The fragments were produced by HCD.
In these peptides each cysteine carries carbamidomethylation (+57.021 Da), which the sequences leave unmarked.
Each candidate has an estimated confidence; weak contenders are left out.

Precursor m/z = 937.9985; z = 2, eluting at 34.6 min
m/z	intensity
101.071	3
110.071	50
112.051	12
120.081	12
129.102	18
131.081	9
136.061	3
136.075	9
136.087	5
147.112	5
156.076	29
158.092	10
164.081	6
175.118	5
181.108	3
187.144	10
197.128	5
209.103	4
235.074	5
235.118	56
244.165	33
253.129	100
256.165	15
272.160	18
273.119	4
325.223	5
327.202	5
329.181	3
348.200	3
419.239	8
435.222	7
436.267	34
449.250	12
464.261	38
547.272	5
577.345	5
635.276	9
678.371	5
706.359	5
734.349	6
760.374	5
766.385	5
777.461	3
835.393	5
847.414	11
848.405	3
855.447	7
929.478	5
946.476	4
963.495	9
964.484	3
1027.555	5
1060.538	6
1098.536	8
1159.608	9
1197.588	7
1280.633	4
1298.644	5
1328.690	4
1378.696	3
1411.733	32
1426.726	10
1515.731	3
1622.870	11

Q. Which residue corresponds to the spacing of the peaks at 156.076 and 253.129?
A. Difference 97.053, in line with proline (P) (residue mass 97.053).

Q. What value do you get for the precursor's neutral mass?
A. Neutral mass: 1873.982 Da; formula: (m/z − 1.00728) × 2.

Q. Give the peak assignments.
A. 156.08 y1+ | 253.13 y2+ | 449.25 y4+ | 577.35 y5+ | 777.46 y7+ | 1411.73 y12+ | 256.17 b3+ | 327.20 b4+ | 464.26 b5+ | 855.45 b8+ | 1098.54 b10+ | 1298.64 b12+ | 1622.87 b15+ | 235.12 y2-H2O+ | 766.39 y13-NH3++ | 1280.63 b12-H2O+ | 436.27 a5+ | 929.48 prec-NH3++ | 181.11 int(AH-CO) | 197.13 int(PV) | 209.10 int(AH) | 325.22 int(KPV) | 419.24 int(LAHP) | 734.35 int(PFFQDV) | 101.07 Q immonium | 110.07 H immonium | 120.08 F immonium

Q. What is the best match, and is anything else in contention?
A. AALAHPFFQDVTKPVPH, probability 0.99

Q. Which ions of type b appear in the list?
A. b3, b4, b5, b8, b10, b12 and b15.